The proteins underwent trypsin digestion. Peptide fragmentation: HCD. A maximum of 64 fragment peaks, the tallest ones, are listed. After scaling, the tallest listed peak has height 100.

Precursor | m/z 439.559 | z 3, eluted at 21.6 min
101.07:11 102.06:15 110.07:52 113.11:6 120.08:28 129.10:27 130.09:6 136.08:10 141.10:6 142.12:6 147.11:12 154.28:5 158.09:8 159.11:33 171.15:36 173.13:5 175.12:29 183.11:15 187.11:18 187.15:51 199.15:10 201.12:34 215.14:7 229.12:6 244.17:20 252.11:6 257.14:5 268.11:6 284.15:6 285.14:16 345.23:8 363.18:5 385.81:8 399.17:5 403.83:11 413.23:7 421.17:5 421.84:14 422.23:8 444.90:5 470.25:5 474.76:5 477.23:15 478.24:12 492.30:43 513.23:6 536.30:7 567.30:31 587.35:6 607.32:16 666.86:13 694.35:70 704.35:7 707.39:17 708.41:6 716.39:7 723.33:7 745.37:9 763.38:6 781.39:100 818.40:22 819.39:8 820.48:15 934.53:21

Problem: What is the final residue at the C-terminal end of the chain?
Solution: Residue: arginine (R).

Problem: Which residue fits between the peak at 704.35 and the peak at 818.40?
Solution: Gap: 114.05 | Match: asparagine (N) | Residue mass: 114.04

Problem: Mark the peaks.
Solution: 175.12 [y1], 363.18 [y3], 477.23 [y4], 704.35 [y6], 818.40 [y7], 478.24 [y8(2+)], 215.14 [b2], 158.09 [y1-NH3], 187.15 [a2], 101.07 [immonium Q], 110.07 [immonium H], 120.08 [immonium F]

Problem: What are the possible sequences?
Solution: TIFHNQVNMGR (confidence 0.99)

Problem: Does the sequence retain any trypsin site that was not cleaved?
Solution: Missed cleavages: none.

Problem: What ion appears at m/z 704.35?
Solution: The peak at m/z 704.35 is y6: the last 6 residues (QVNMGR), charge 1+.

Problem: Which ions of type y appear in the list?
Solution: y1, y3, y4, y6, y7 and y8.

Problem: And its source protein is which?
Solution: Mitochondrial GTPase 1 (MTG1, Q03151), residues 172 to 182.